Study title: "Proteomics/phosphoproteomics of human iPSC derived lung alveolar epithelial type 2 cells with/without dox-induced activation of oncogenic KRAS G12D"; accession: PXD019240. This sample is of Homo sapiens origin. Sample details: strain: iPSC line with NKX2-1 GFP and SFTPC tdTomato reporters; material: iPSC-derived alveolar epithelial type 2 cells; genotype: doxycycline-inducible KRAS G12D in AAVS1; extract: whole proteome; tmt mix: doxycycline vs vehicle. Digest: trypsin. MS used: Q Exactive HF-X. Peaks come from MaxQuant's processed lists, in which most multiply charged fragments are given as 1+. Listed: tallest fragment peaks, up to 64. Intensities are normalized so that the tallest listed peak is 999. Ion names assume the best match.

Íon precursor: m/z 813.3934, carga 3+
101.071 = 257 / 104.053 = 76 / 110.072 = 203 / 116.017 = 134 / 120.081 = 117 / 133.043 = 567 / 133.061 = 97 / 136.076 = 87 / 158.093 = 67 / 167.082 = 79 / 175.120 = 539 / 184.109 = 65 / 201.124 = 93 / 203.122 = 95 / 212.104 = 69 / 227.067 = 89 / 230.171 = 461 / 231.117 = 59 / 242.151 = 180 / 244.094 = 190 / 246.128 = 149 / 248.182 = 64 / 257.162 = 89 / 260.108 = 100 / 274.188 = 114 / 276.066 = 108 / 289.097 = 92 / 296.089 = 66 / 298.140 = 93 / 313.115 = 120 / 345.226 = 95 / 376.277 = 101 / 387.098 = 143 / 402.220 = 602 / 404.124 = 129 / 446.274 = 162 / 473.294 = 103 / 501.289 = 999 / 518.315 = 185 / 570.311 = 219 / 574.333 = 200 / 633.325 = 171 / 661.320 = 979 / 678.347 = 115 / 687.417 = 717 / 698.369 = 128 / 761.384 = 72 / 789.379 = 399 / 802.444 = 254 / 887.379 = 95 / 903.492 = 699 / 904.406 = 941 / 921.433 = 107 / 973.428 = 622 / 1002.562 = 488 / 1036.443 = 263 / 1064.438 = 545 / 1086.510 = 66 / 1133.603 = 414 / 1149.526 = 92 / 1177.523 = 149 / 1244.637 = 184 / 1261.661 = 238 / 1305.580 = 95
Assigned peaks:
175.120 → y1 +R
274.188 → y2 +V
345.226 → y3 +A
446.274 → y4 +T
574.333 → y5 +Q
687.417 → y6 +I
802.444 → y7 +D
903.492 → y8 +T
1002.562 → y9 +V
1133.603 → y10 +M
1261.661 → y11 +Q
402.220 → b2 +(tmt)-GD
501.289 → b3 +V
661.320 → b4 +C(cam)
789.379 → b5 +Q
904.406 → b6 +D
1064.438 → b7 +C(cam)
1177.523 → b8 +I
1305.580 → b9 +Q
158.093 → y1-NH3
257.162 → y2-NH3
1244.637 → y11-NH3
887.379 → b6-NH3
473.294 → a3
633.325 → a4
761.384 → a5
1036.443 → a7
1149.526 → a8
201.124 → int(VT)
203.122 → int(MV-CO)
231.117 → int(MV)
242.151 → int(IQ)
244.094 → int(QD)
260.108 → int(VC(cam))
276.066 → int(DC(cam))
289.097 → int(C(cam)Q)
404.124 → int(C(cam)QD)
101.071 → Q immonium
104.053 → M immonium
133.043 → C(cam) immonium
230.171 → intact tag
Leading candidate: (tmt)-GDVC(cam)QDC(cam)IQMVTDIQTAVR - 0.99
Monoisotopic mass: 2437.1603 Da
Mass error: -0.8 ppm
Explained intensity: 80%
Bonds covered: 17 of 18
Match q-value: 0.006
Specificity: one end was not made by the enzyme